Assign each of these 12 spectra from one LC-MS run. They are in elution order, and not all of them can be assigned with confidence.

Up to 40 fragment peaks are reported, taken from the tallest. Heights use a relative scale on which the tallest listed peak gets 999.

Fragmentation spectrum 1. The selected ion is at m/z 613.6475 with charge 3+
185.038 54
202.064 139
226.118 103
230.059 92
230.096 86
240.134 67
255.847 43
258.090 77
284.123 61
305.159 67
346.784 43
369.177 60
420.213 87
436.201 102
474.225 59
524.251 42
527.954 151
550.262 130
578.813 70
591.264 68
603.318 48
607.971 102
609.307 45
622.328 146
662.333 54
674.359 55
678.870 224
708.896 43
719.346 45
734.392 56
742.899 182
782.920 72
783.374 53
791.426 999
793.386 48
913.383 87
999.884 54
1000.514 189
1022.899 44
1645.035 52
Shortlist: none found

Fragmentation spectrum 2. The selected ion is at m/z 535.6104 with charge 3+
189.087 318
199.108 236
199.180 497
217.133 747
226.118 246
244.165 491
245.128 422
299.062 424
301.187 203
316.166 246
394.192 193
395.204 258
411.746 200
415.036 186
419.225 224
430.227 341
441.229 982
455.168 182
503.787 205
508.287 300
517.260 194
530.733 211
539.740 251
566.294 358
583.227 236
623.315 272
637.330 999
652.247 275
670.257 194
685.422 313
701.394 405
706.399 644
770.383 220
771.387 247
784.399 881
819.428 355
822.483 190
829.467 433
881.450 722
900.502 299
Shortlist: {"HN(-17.03)GYQSLHSAIIGPK": "65%", "none of these": "35%"}
Fragment matches:
y2: 244.165
y3: 301.187
y8++: 411.746
b4: 455.168
b10-H2O++: 530.733
b10++: 539.740
b5: 583.227
b6-H2O: 652.247
b6: 670.257
y7: 685.422
y8: 822.483

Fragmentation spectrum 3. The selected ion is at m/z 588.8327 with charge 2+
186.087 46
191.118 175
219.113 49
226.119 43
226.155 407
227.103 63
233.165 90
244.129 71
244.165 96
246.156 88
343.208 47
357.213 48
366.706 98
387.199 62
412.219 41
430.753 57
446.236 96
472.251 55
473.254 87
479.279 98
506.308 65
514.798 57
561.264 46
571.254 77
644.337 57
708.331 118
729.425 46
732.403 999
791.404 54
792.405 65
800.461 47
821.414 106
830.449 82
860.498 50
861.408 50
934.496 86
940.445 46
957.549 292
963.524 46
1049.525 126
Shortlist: {"FAPKPEFLAR via the M+1 peak": "99%"}
Theoretical neutral mass: 1174.6499 Da | Residues whose order the peaks leave open: P5-E6, F7-L8, A9-R10
Fragment matches:
a2: 191.118
b2: 219.113
int PK: 226.155
int PE: 227.103
y2: 246.156
y6++: 366.706
y7++: 430.753
y8++: 479.279
y4: 506.308
y9++: 514.798
y6: 732.403
y7: 860.498
y8: 957.549

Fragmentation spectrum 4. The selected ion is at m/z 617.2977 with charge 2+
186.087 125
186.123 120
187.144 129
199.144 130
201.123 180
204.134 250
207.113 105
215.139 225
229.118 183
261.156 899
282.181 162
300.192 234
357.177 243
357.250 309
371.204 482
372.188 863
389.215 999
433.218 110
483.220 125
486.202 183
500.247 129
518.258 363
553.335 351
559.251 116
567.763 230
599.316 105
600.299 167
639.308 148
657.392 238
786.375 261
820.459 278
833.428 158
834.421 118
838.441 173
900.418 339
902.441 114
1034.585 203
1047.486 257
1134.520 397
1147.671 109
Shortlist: {"VSFNFVEQGGK with a sodium ion in place of a proton (+21.982 Da) (unlocalised)": "90%"}
Fragment matches:
int QG: 186.087
y2-H2O: 186.123
y2: 204.134
y3: 261.156
y4-H2O: 371.204
y4-NH3: 372.188
y4: 389.215
y10-NH3++: 559.251
y10++: 567.763
y6: 639.308
y7: 786.375
y8: 900.418
y9: 1047.486
y10: 1134.520

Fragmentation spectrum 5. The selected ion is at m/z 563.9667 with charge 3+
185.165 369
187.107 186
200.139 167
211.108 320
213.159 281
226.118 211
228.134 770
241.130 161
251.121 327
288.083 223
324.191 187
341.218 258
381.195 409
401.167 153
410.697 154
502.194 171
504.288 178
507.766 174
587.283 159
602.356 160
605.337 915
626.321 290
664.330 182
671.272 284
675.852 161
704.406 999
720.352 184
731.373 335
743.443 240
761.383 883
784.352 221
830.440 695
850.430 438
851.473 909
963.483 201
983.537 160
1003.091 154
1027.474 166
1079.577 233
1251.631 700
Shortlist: {"KPVGGEYVVPADW(+31.99)LK": "30%", "none of these": "70%"}
Fragment matches:
y6++: 381.195
int PADW(+31.99): 502.194
y10++: 626.321
y5: 664.330
b7: 731.373
y6: 761.383
b8: 830.440
y10: 1251.631

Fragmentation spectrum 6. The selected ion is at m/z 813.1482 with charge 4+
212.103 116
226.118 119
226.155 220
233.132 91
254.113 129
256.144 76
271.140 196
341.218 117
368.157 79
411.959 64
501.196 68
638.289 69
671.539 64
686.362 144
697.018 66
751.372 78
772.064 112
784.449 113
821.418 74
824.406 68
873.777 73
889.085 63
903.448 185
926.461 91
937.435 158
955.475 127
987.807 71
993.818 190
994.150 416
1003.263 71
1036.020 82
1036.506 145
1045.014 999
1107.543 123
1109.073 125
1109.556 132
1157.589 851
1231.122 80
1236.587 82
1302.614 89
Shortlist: {"NGVDSGTGTFPKPWSAQTVFSNREPWVER": "90%"}
Theoretical neutral mass: 3248.5639 Da | Precursor mass error: -0.1 ppm | Residues whose order the peaks leave open: N1-V3, G6-T7, G8-T9, P13-W14, S15-E24, P25-R29
Fragment matches:
int PK: 226.155
b3-NH3: 254.113
b3: 271.140
b4-H2O: 368.157
y5: 686.362
y17+++: 697.018
y19+++: 772.064
y22+++: 873.777
y15++: 903.448
y24+++: 926.461
y25+++: 955.475
y26+++: 993.818
y26+++ isotope: 994.150
y17-H2O++: 1036.020
y17-NH3++: 1036.506
y17++: 1045.014
y18++: 1109.073
y19++: 1157.589
y20++: 1231.122
y10-NH3: 1302.614

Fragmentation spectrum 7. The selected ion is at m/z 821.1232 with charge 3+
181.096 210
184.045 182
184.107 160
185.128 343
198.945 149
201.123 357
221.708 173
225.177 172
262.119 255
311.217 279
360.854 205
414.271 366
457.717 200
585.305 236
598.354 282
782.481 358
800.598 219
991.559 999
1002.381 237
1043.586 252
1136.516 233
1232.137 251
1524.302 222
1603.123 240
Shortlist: {"ALGKEVAIFNPTEVPPNYLFLK via the M+1 peak": "60%", "none of these": "40%"}
Fragment matches:
b2: 185.128
int PPNYL: 585.305
b6: 598.354
b8: 782.481
y8: 991.559
b10: 1043.586

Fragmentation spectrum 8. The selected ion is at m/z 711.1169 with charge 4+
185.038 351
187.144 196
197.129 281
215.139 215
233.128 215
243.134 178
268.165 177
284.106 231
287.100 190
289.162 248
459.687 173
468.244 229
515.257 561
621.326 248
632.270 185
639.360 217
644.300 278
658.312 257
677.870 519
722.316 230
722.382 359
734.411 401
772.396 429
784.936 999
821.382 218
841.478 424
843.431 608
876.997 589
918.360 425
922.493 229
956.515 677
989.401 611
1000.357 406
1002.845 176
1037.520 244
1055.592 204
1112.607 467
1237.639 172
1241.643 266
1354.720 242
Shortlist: {"AAAEM(+15.99)AAGNDAVAITLLEGVLAKEPENR via the M+1 peak": "99%"}
Theoretical neutral mass: 2839.4386 Da | Residues whose order the peaks leave open: A1-A7, G8-D10, P25-E26, N27-R28
Fragment matches:
int IT-CO: 187.144
int IT-H2O: 197.129
int IT: 215.139
int LE: 243.134
int GND: 287.100
y2: 289.162
y4: 515.257
y11++: 621.326
b7: 632.270
y5: 644.300
y12++: 677.870
y13++: 734.411
y6: 772.396
y14++: 784.936
y15++: 841.478
y7: 843.431
y16++: 876.997
b10: 918.360
y8: 956.515
b11: 989.401
y9: 1055.592
y10: 1112.607
y11: 1241.643
y12: 1354.720

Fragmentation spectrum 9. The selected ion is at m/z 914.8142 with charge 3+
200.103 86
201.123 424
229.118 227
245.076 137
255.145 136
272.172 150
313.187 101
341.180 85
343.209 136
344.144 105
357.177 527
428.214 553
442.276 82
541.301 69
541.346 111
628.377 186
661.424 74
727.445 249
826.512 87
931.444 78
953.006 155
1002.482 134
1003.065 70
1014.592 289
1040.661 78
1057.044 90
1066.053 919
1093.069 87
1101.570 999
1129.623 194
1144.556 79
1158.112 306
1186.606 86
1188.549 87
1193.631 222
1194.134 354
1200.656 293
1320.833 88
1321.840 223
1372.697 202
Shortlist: {"DLQAIAPEGVQILGDADTSVVSVVAPR and a sodium ion in place of a proton (+21.982 Da), position not fixed by the fragments": "90%"}
Fragment matches:
int QA: 200.103
a2: 201.123
b2: 229.118
y2-NH3: 255.145
y2: 272.172
int LQA: 313.187
y3: 343.209
b3: 357.177
b4: 428.214
y4: 442.276
b5: 541.301
y5: 541.346
y6: 628.377
y7: 727.445
y8: 826.512
y10: 1014.592
y21-H2O++: 1057.044
y21++: 1066.053
y22++: 1101.570
y11: 1129.623
b11: 1144.556
y23++: 1158.112
y24++: 1193.631
y24++ isotope: 1194.134
y12: 1200.656
y14: 1372.697

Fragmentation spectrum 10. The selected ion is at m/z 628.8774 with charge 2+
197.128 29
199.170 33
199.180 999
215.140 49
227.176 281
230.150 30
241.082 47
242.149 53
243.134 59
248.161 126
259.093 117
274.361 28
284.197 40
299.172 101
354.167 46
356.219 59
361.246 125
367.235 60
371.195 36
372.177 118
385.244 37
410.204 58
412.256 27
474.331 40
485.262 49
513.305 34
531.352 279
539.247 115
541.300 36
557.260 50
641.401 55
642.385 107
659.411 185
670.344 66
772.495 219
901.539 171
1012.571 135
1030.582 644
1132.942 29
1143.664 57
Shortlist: {"LIEELQGLLTK": "99%"}
Theoretical neutral mass: 1255.7388 Da | Precursor mass error: +1.2 ppm | Residues whose order the peaks leave open: T10-K11
Fragment matches:
int LT-H2O: 197.128
a2: 199.180
int LT: 215.140
b2: 227.176
y2-H2O: 230.150
int EE-H2O: 241.082
int LQ: 242.149
int IE: 243.134
y2: 248.161
int EE: 259.093
int GLL: 284.197
int LQG: 299.172
int IEE-H2O: 354.167
b3: 356.219
y3: 361.246
int ELQ: 371.195
int IEE: 372.177
int GLLT: 385.244
int LQGL: 412.256
y4: 474.331
b4: 485.262
y5: 531.352
y6-H2O: 641.401
y6-NH3: 642.385
y6: 659.411
y7: 772.495
y8: 901.539
y9-H2O: 1012.571
y9: 1030.582
y10: 1143.664

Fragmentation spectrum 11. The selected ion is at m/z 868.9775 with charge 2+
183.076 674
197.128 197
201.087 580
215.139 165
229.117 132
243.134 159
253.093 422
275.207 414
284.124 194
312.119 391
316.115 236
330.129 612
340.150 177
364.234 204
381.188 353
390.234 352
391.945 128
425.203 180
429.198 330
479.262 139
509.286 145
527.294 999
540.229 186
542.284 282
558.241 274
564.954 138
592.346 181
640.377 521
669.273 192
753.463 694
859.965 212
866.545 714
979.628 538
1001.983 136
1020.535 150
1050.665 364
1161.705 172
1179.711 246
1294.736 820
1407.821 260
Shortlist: {"EAELDEALILIHDKK": "99%"}
Theoretical neutral mass: 1735.9356 Da | Precursor mass error: +2.8 ppm | Residues whose order the peaks leave open: E1-A2
Fragment matches:
b2-H2O: 183.076
b2: 201.087
int EL-CO: 215.139
int LD: 229.117
int EL: 243.134
int HD: 253.093
y2: 275.207
b3-H2O: 312.119
int DEA: 316.115
b3: 330.129
int LIH: 364.234
int HDK: 381.188
y3: 390.234
b4-H2O: 425.203
int AELD: 429.198
int LIHD: 479.262
y4-H2O: 509.286
y4: 527.294
b5-H2O: 540.229
b5: 558.241
y5: 640.377
b6-H2O: 669.273
y6: 753.463
precursor-H2O++: 859.965
y7: 866.545
y8: 979.628
y9: 1050.665
y10-H2O: 1161.705
y10: 1179.711
y11: 1294.736
y12: 1407.821

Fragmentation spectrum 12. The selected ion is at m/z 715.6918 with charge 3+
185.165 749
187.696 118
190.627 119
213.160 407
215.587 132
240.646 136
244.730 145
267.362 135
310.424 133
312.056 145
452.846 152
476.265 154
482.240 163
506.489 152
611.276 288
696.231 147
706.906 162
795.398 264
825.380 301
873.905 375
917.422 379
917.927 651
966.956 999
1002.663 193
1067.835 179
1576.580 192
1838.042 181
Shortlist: {"LVVSPGVDFIWDAIEGYSR with a sodium ion in place of a proton (+21.982 Da); the site is not settled": "40%", "none of these": "60%"}
Fragment matches:
a2: 185.165
b2: 213.160
y5: 611.276
y7: 795.398
y14++: 825.380
y15++: 873.905
y16++: 917.422
y16++ isotope: 917.927
y17++: 966.956

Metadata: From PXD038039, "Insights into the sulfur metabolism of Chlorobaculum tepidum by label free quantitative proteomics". Material from Chlorobaculum tepidum TLS was analysed. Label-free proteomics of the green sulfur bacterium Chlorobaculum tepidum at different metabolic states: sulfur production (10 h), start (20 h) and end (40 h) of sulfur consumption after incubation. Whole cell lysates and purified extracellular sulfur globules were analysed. Recorded for this sample: material: whole cell lysate; time: 40 hours post incubation. Protein cleavage by trypsin. The data were collected using HCD fragmentation.